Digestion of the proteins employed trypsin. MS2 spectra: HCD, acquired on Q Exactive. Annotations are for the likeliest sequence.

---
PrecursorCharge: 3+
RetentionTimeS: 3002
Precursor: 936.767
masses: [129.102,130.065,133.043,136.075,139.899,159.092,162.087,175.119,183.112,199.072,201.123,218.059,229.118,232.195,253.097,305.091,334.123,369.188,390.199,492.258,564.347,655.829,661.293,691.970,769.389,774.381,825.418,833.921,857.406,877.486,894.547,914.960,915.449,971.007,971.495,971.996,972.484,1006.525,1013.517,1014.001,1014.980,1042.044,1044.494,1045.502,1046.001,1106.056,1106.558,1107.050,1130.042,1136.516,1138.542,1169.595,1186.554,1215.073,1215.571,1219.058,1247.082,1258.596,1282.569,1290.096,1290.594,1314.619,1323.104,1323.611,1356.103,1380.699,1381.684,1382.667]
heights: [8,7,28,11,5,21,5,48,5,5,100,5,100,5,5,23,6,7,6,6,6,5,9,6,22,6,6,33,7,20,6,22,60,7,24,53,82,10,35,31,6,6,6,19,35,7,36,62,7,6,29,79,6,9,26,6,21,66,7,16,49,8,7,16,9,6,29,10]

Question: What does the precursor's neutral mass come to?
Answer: It comes to 2807.279 Da, via (m/z − 1.00728) × 3.

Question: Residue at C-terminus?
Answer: Arginine, written R.

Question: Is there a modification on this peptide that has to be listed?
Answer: Yes, the following: carbamidomethylation on C5, oxidation on M7, deamidation on N13 and deamidation on Q15.

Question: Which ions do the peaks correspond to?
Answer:
y1	175.119
y4	564.347
y7	877.486
y8	1006.525
y9	1169.595
y11	1381.684
y12++	769.389
y13++	833.921
y14++	915.449
y15++	971.996
y16++	1045.502
y17++	1138.542
y19++	1247.082
y20++	1290.594
b2	229.118
y17-NH3++	1130.042
y19-CH4SO++	1215.073
a2	201.123
int(GC[Carbamidomethyl])	218.059
int(SGC[Carbamidomethyl])	305.091
int(WM[Oxidation])	334.123
int(RPN[Deamidated])	369.188
immonium C(cam)	133.043
immonium Y	136.075
immonium W	159.092
y16++ 13C	1046.001
y19-CH4SO++ 13C	1215.571

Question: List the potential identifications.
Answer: VESGC[Carbamidomethyl]WM[Oxidation]LYERPN[Deamidated]YQ[Deamidated]GQQYLLR, 0.95

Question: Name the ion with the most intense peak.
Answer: Ion b2 is the peak at m/z 229.118: the first 2 residues (VE), charge 1+.